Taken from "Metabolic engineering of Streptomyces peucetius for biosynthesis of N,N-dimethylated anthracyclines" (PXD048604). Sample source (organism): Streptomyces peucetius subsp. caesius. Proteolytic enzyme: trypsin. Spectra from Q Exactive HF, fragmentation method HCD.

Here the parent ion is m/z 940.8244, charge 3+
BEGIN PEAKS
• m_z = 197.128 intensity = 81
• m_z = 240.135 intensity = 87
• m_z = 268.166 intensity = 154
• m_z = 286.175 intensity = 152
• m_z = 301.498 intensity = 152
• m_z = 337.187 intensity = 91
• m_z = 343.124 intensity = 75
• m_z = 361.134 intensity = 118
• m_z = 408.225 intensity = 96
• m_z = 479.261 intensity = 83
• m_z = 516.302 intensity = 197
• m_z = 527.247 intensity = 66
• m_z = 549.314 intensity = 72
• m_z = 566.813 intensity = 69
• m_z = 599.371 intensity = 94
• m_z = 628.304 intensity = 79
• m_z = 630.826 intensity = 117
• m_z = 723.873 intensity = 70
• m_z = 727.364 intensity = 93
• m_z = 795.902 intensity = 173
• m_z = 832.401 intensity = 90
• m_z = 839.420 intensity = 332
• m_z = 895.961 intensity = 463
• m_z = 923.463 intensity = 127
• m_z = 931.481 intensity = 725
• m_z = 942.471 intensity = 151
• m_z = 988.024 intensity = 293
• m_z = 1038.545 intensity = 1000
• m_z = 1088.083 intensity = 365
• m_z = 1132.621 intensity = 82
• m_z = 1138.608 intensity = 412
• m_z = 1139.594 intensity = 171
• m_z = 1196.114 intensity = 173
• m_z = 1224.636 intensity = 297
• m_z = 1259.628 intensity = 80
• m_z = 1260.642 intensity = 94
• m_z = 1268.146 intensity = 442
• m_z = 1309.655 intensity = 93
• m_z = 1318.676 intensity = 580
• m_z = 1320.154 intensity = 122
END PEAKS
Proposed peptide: ALTSGDTVTLALSGSGAGEGLIGFEGAGRR (99%)
Modified residues: none; Chemical formula: C119H198N36O43; Calculated mass: 2819.4413 Da; Mass error: +3.6 ppm; Source protein: Beta sliding clamp (dnaN, A0ABY6IBE1); Residues: 205-234; Protein's organism: Streptomyces peucetius; Observed mass: 2819.451 Da; Order taken from the database: A1-T3, G14-S15, G16-A17, G18-E19, G20-E25, G26-R30
Matched peaks:
BEGIN PEAKS
• m_z = 197.128 intensity = 81 ion = unknown
• m_z = 240.135 intensity = 87 ion = unknown
• m_z = 268.166 intensity = 154 ion = b3-H2O+
• m_z = 286.175 intensity = 152 ion = b3+
• m_z = 301.498 intensity = 152 ion = unknown
• m_z = 337.187 intensity = 91 ion = unknown
• m_z = 343.124 intensity = 75 ion = unknown
• m_z = 361.134 intensity = 118 ion = internal TSGD
• m_z = 408.225 intensity = 96 ion = unknown
• m_z = 479.261 intensity = 83 ion = unknown
• m_z = 516.302 intensity = 197 ion = y5+
• m_z = 527.247 intensity = 66 ion = b6-H2O+
• m_z = 549.314 intensity = 72 ion = unknown
• m_z = 566.813 intensity = 69 ion = y11++
• m_z = 599.371 intensity = 94 ion = unknown
• m_z = 628.304 intensity = 79 ion = b7-H2O+
• m_z = 630.826 intensity = 117 ion = unknown
• m_z = 723.873 intensity = 70 ion = y15++
• m_z = 727.364 intensity = 93 ion = b8-H2O+
• m_z = 795.902 intensity = 173 ion = y17++
• m_z = 832.401 intensity = 90 ion = y8-NH3+
• m_z = 839.420 intensity = 332 ion = y18++
• m_z = 895.961 intensity = 463 ion = y19++
• m_z = 923.463 intensity = 127 ion = unknown
• m_z = 931.481 intensity = 725 ion = y20++
• m_z = 942.471 intensity = 151 ion = unknown
• m_z = 988.024 intensity = 293 ion = y21++
• m_z = 1038.545 intensity = 1000 ion = y22++
• m_z = 1088.083 intensity = 365 ion = y23++
• m_z = 1132.621 intensity = 82 ion = y11+
• m_z = 1138.608 intensity = 412 ion = y24++
• m_z = 1139.594 intensity = 171 ion = unknown
• m_z = 1196.114 intensity = 173 ion = y25++
• m_z = 1224.636 intensity = 297 ion = y26++
• m_z = 1259.628 intensity = 80 ion = y27-NH3++
• m_z = 1260.642 intensity = 94 ion = unknown
• m_z = 1268.146 intensity = 442 ion = y27++
• m_z = 1309.655 intensity = 93 ion = y28-H2O++
• m_z = 1318.676 intensity = 580 ion = y13+
• m_z = 1320.154 intensity = 122 ion = unknown
END PEAKS